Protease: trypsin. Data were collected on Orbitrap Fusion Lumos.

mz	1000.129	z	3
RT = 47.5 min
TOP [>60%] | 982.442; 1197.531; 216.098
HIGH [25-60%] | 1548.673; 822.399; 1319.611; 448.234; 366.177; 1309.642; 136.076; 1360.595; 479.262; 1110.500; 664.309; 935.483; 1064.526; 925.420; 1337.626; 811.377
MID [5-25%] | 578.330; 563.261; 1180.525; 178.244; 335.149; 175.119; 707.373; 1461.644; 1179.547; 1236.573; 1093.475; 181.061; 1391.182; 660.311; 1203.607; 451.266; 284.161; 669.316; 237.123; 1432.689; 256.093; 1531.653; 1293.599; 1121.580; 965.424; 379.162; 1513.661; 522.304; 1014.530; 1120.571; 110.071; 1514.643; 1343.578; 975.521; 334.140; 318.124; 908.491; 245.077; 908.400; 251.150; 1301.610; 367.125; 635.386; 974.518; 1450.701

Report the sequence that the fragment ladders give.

Precursor m/z 1000.129 at 3+ works out to 2997.365 Da neutral mass.

y ladder (C-terminus first), start = water + proton (19.018):
y1 175.119: +156.101 = R
y2 335.149: +160.030 = C(+57.02)
y3 448.234: +113.085 = L/I
y4 563.261: +115.027 = D
y5 664.309: +101.048 = T
y6 811.377: +147.068 = F
y7 925.420: +114.043 = N
y8 982.442: +57.022 = G
y9 1110.500: +128.058 = Q
y10 1197.531: +87.031 = S
y11 1360.595: +163.064 = Y
y12 1461.644: +101.049 = T
y13 1548.673: +87.029 = S
From the end of the y ladder to the whole peptide (MH+): 1449.70 = a gap (residues unknown)

The b series goes from the N-terminus, and its starting value is a proton (1.007):
b(n) 366.177: +365.170 = a gap (residues unknown)
b(n) 479.262: +113.085 = L/I
b(n) 578.330: +99.068 = V
b(n) 707.373: +129.043 = E
b(n) 822.399: +115.026 = D
b(n) 935.483: +113.084 = L/I
b(n) 1064.526: +129.043 = E
b(n) 1179.547: +115.021 = D
b(n) 1236.573: +57.026 = G
b(n) 1337.626: +101.053 = T
b(n) 1450.701: +113.075 = L/I

Partial sequence: [365.170 Da]LVEDLEDGTLSTYSQGNFTDLC[Carbamidomethyl]R. L = Leu or Ile.

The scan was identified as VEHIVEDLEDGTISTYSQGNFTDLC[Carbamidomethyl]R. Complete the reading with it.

Gap 365.170 -> VEH (365.170)
Calculated mass 2997.366 Da; observed 2997.365 Da.

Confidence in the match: secure
Peak assignments: 175.119 [y1], 335.149 [y2], 448.234 [y3], 563.261 [y4], 664.309 [y5], 811.377 [y6], 925.420 [y7], 982.442 [y8], 1110.500 [y9], 1197.531 [y10], 1360.595 [y11], 1461.644 [y12], 1548.673 [y13], 366.177 [b3], 479.262 [b4], 578.330 [b5], 707.373 [b6], 822.399 [b7], 935.483 [b8], 1064.526 [b9], 1179.547 [b10], 1236.573 [b11], 1337.626 [b12], 669.316 [b12^2+], 1450.701 [b13], 318.124 [y2-NH3], 908.400 [y7-NH3], 1093.475 [y9-NH3], 1343.578 [y11-NH3], 1531.653 [y13-NH3], 1319.611 [b12-H2O], 660.311 [b12-H2O^2+], 1432.689 [b13-H2O], 451.266 [a4], 216.098 [int. SQ], 245.077 [int. ED], 251.150 [int. HI], 379.162 [int. YSQ], 110.071 [immonium H], 136.076 [immonium Y]